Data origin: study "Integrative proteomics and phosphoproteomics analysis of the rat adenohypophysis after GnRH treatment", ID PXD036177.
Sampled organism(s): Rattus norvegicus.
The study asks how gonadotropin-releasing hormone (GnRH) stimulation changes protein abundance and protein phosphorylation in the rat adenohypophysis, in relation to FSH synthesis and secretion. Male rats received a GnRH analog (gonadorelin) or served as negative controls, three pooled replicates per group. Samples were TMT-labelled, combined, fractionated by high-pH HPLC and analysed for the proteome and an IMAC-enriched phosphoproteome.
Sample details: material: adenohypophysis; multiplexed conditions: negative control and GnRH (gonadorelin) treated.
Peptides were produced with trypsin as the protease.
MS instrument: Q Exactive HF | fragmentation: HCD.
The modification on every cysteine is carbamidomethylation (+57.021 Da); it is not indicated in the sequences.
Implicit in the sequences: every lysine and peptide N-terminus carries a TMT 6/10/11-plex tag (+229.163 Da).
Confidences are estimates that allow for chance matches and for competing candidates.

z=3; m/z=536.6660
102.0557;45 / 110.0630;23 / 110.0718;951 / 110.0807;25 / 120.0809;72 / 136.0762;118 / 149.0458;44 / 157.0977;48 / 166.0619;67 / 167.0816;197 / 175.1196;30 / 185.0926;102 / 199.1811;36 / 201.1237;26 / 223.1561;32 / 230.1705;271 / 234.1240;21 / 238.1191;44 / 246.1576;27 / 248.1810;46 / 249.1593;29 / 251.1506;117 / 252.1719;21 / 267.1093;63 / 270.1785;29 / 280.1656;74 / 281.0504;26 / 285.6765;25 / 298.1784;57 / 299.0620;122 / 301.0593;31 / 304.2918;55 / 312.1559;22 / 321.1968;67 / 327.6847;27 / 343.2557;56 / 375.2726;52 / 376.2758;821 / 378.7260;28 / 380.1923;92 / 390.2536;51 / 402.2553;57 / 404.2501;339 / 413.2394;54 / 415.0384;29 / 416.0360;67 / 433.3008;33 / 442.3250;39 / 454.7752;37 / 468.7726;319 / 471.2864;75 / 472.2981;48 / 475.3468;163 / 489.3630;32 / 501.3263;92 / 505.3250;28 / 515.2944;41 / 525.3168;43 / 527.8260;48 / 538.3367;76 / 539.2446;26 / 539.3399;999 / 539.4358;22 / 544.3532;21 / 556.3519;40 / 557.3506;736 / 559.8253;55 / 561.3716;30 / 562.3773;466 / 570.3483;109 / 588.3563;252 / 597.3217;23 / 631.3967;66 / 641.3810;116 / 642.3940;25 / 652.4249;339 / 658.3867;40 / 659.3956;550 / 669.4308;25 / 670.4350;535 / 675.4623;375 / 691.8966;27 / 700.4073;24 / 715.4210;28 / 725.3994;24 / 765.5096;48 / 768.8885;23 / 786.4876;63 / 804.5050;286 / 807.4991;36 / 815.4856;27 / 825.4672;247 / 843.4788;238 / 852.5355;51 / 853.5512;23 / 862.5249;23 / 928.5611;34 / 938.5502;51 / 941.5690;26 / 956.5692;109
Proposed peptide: ATVSAPSLLYK - 99%
Mods: only the fixed ones
Calculated monoisotopic mass: 1606.9700 Da
Backbone bonds with an ion: 9 of 10
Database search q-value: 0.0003
Protein: Activating signal cointegrator 1 complex subunit 1 (Ascc1, G3V619)
Protein positions: 147-157
Protein's organism: Rattus norvegicus
Residues whose order the peaks leave open: A1-T2
Peak annotations:
y1	376.2758
y2	539.3399
y3	652.4249
y4	765.5096
y5	852.5355
b2	402.2553
b3	501.3263
b4	588.3563
b5	659.3956
b7	843.4788
b8	956.5692
b4-18	570.3483
b5-18	641.3810
b7-18	825.4672
b8-18	938.5502
a5	631.3967
a7	815.4856
int PSL-18	280.1656
int PSL	298.1784
imm Y	136.0762
cleaved tag	230.1705